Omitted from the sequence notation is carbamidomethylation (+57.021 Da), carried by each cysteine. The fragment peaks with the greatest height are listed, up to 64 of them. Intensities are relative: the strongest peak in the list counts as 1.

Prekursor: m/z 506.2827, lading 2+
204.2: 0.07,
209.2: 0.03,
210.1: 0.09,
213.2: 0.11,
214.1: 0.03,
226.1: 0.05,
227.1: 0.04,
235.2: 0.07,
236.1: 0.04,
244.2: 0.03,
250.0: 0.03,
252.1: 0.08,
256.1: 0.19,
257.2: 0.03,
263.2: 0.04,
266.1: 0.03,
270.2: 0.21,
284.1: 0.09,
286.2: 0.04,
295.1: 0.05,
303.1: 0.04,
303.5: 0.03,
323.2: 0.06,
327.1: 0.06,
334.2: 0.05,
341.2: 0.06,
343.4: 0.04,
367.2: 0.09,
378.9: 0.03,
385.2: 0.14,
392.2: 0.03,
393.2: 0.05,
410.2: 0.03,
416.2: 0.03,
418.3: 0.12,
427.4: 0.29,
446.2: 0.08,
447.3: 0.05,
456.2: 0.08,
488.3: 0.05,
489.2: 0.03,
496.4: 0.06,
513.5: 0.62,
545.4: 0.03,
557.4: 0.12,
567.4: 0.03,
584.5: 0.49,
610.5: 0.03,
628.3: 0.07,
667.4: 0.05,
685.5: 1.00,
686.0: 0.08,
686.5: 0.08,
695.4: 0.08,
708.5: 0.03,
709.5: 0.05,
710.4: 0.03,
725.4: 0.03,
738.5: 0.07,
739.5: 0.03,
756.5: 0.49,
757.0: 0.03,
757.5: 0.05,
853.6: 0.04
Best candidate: [Carbamyl]-DPATAPLRK
Probability correct: 80%
Alternative assignments: other, 20%
Neutral mass: 1010.551 Da
Marked peaks:
256.1  b2
410.2  b4-H2O
418.3  y8-H2O 2+
427.4  y8 2+
496.4  y4-NH3
513.5  y4
567.4  y5-NH3
584.5  y5
685.5  y6
709.5  b7
710.4  b7 M+1
738.5  y7-H2O
756.5  y7
853.6  y8

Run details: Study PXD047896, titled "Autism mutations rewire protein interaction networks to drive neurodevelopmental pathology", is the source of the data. Sampled organism(s): Homo sapiens. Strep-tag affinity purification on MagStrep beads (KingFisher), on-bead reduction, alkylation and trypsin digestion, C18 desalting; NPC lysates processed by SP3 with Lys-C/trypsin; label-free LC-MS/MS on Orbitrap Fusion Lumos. Recorded for this sample: method: Orbitrap Fusion Lumos, label-free. Proteins were cut into peptides with trypsin. MS/MS fragmentation: HCD. Fragment masses are of low resolution, good to about 0.5 m/z.